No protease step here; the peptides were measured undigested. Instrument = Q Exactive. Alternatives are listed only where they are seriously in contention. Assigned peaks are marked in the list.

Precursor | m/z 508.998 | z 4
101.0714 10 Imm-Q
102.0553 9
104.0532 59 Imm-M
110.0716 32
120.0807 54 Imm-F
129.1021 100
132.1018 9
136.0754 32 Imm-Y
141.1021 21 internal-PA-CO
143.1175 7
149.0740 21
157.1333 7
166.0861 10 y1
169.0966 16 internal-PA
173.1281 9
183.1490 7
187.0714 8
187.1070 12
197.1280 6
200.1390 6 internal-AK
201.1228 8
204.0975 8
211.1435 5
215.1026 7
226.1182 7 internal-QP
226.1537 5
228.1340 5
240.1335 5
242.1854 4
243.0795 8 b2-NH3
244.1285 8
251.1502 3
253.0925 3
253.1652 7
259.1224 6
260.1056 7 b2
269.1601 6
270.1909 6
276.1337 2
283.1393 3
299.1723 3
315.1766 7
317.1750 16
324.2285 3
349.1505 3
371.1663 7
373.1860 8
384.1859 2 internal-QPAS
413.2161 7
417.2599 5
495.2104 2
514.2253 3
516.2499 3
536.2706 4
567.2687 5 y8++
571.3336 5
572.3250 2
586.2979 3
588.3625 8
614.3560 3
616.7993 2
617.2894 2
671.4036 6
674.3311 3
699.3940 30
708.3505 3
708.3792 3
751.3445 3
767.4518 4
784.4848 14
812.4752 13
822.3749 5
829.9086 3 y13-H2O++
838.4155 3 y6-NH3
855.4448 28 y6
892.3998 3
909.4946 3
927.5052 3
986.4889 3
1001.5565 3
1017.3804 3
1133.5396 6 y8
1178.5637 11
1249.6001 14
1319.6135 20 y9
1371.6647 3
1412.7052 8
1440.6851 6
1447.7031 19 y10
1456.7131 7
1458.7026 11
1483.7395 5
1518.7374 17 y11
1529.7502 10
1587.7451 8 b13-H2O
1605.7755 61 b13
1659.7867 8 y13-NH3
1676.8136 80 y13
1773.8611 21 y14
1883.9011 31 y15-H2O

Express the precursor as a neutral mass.
From (m/z − 1.00728) × 4 we get 2031.963 Da.

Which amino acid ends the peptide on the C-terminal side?
Phenylalanine, written F.

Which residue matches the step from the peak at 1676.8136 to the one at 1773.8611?
The gap comes to 97.0475. The residue that fits is proline (P), residue mass 97.0528.

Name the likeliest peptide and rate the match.
MQPASAKWYDRRDYVF [99%]

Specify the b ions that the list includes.
b2 and b13.

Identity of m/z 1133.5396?
The signal at m/z 1133.5396 corresponds to y8, namely the last 8 residues (YDRRDYVF), charge 1+.